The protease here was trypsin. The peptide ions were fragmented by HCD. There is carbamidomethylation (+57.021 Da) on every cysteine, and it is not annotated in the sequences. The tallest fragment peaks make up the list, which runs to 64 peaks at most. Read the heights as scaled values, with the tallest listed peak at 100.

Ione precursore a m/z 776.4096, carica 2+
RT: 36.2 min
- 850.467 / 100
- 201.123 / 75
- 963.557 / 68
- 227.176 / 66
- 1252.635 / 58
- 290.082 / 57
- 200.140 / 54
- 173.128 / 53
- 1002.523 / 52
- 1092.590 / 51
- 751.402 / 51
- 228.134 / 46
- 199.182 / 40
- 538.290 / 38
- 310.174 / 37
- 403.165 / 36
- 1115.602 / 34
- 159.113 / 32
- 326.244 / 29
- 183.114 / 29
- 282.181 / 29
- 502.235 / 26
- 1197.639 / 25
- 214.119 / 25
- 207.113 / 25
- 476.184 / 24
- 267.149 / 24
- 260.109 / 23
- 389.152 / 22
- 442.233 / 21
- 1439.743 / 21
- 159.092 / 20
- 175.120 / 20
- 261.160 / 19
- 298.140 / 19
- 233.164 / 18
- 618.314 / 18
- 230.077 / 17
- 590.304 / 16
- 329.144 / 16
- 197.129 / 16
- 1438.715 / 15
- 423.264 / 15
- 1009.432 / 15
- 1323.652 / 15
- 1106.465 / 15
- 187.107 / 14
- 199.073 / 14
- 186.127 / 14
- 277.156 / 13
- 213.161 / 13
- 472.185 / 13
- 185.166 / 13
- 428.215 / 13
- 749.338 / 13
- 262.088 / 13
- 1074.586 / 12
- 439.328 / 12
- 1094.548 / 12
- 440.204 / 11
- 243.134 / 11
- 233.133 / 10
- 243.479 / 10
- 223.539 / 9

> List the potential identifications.
ISVCEIVNVDIYK
ID confidence: 99%

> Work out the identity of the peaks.
mz,ion
173.128,a2
183.114,b2-H2O
201.123,b2
282.181,b3-H2O
310.174,y2
329.144,NVD internal
389.152,VCE internal
403.165,CEI internal
423.264,y3
428.215,VNVD internal
442.233,NVDI internal
476.184,SVCE internal
502.235,VCEI internal
538.290,y4
618.314,y10-NH3 2+
751.402,y6
850.467,y7
963.557,y8
1074.586,y9-H2O
1092.590,y9
1252.635,y10
1438.715,y12